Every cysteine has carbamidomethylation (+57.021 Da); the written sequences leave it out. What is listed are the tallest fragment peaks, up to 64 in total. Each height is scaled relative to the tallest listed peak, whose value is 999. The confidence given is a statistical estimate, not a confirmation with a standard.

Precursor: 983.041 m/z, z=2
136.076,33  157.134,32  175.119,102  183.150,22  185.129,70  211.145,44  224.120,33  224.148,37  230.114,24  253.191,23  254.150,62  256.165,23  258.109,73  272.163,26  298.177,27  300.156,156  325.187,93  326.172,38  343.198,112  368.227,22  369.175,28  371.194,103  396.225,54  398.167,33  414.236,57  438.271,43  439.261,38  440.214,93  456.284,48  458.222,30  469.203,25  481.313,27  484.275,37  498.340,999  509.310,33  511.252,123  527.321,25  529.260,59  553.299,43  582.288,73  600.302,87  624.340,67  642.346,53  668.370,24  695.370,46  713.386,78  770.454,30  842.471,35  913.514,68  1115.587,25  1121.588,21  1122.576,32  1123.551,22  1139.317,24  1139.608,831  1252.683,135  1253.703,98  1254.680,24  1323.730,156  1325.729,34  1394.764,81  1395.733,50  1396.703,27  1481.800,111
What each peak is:
157.134,a2
175.119,y1
183.150,int LP-CO
185.129,b2
211.145,int LP
230.114,int SAA
256.165,int AAL
258.109,int ADA
272.163,a3
300.156,b3
326.172,int DPL
343.198,a4
371.194,b4
456.284,a5
481.313,y4-NH3
484.275,b5
498.340,y4
553.299,b6-H2O
624.340,b7-H2O
642.346,b7
695.370,b8-H2O
713.386,b8
842.471,y8
913.514,y9
1121.588,y11-H2O
1122.576,y11-NH3
1139.608,y11
1252.683,y12
1323.730,y13
1394.764,y14
1481.800,y15
Top hit: LADALSAALPEAGTADPLLR, 99%
Modifications: none | Intensity explained: 71% | Backbone bonds with an ion: 12 of 19 | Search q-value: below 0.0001 | Precursor neutral mass: 1964.067 Da

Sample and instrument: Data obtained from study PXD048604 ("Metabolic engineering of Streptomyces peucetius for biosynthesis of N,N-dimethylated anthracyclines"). Sample organism: Streptomyces peucetius subsp. caesius. Proteins were cut into peptides with trypsin. Tandem mass spectra were obtained on Q Exactive HF by means of HCD fragmentation.